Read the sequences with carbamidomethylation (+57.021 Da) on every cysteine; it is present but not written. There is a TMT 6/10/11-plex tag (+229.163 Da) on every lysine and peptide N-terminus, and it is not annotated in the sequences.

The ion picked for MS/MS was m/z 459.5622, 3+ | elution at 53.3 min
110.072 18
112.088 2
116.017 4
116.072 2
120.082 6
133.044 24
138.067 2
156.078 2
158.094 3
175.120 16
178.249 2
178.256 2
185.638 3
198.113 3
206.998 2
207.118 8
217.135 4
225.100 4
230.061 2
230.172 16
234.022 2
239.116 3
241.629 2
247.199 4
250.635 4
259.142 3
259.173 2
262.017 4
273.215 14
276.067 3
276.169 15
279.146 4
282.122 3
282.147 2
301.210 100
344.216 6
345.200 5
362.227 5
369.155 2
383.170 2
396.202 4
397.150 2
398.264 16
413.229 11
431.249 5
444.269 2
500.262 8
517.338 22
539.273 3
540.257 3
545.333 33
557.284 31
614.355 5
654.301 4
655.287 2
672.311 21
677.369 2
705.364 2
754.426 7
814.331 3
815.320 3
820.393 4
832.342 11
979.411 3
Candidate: APFCDGSHTR [near certain]
Molecular formula: C55[13C]4H90N17[15N]O18S | Monoisotopic mass: 1375.6506 Da | Precursor mass error: +10.3 ppm | Share of listed intensity explained: 85% | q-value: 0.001 | Order not shown by the fragments: none
Ions assigned: b1 = 301.210; b3 = 545.333; y5 = 557.284; immonium C(cam) = 133.044; a3 = 517.338; y6 = 672.311; immonium H = 110.072; cleaved tag = 230.172; y1 = 175.120; b2 = 398.264; y2 = 276.169; a1 = 273.215; y3 = 413.229; y7 = 832.342; y4 = 500.262; y3^2+ = 207.118; immonium F = 120.082; internal SH = 225.100; y5^2+ = 279.146; b5 = 820.393; y4^2+ = 250.635; y3-NH3 = 396.202; y6-H2O = 654.301; y7-H2O = 814.331; y1-NH3 = 158.094; y5-NH3 = 540.257; y3-H2O^2+ = 198.113; y5-H2O = 539.273; internal CD = 276.067; y7-NH3 = 815.320; internal HT = 239.116; y8 = 979.411; y2-NH3 = 259.142; internal GSH = 282.122; y6-NH3 = 655.287; a4 = 677.369; internal GSHT = 383.170; internal DGSH = 397.150; y4-H2O^2+ = 241.629; b4 = 705.364; immonium R-NH3 = 112.088

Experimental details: The origin of the sample is Desulfitobacterium hafniense DCB-2. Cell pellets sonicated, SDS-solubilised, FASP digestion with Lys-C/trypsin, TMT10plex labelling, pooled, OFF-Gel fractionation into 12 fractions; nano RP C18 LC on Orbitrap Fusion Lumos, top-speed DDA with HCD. The proteins were cleaved with trypsin. Note that the data were acquired on Orbitrap Fusion Lumos with HCD fragmentation.